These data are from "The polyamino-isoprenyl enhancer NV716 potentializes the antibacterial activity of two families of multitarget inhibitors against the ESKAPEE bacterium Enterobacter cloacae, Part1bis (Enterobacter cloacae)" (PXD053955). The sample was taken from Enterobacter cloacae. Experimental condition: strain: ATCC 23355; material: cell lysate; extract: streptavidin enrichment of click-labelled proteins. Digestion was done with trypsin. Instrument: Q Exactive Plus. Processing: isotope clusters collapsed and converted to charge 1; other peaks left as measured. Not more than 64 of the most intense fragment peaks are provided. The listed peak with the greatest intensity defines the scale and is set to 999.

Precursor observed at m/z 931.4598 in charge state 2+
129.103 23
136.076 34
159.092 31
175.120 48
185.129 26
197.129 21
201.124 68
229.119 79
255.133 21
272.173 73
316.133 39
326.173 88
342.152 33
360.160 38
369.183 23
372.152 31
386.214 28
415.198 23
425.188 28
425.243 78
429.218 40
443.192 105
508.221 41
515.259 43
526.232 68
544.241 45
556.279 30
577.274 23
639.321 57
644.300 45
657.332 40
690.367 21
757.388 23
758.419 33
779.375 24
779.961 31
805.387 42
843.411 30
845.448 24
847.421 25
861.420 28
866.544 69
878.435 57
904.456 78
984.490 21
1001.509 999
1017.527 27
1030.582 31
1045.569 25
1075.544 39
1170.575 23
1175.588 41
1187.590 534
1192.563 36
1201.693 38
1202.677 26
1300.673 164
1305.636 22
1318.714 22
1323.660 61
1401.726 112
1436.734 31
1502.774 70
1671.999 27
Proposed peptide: EVMTTLWPFLEENPR (prob. 0.99)
Mods: none
Chemical formula: C85H128N20O25S
Monoisotopic mass: 1860.9080 Da
Error: -1.6 ppm
Intensity explained: 63%
Neutral mass: 1860.905 Da
Order taken from the database: E1-V2
Ions assigned:
129.103 23 n/a
136.076 34 n/a
159.092 31 W immonium
175.120 48 y1
185.129 26 n/a
197.129 21 n/a
201.124 68 a2
229.119 79 b2
255.133 21 n/a
272.173 73 y2
316.133 39 n/a
326.173 88 n/a
342.152 33 b3-H2O
360.160 38 b3
369.183 23 n/a
372.152 31 n/a
386.214 28 y3
415.198 23 n/a
425.188 28 n/a
425.243 78 n/a
429.218 40 n/a
443.192 105 n/a
508.221 41 n/a
515.259 43 y4
526.232 68 n/a
544.241 45 b5-H2O
556.279 30 n/a
577.274 23 n/a
639.321 57 n/a
644.300 45 y5
657.332 40 b6-H2O
690.367 21 n/a
757.388 23 y6
758.419 33 n/a
779.375 24 n/a
779.961 31 n/a
805.387 42 n/a
843.411 30 b7-H2O
845.448 24 n/a
847.421 25 n/a
861.420 28 b7
866.544 69 n/a
878.435 57 n/a
904.456 78 y7
984.490 21 y8-NH3
1001.509 999 y8
1017.527 27 n/a
1030.582 31 n/a
1045.569 25 n/a
1075.544 39 n/a
1170.575 23 n/a
1175.588 41 n/a
1187.590 534 y9
1192.563 36 n/a
1201.693 38 n/a
1202.677 26 n/a
1300.673 164 y10
1305.636 22 n/a
1318.714 22 n/a
1323.660 61 n/a
1401.726 112 y11
1436.734 31 n/a
1502.774 70 y12
1671.999 27 n/a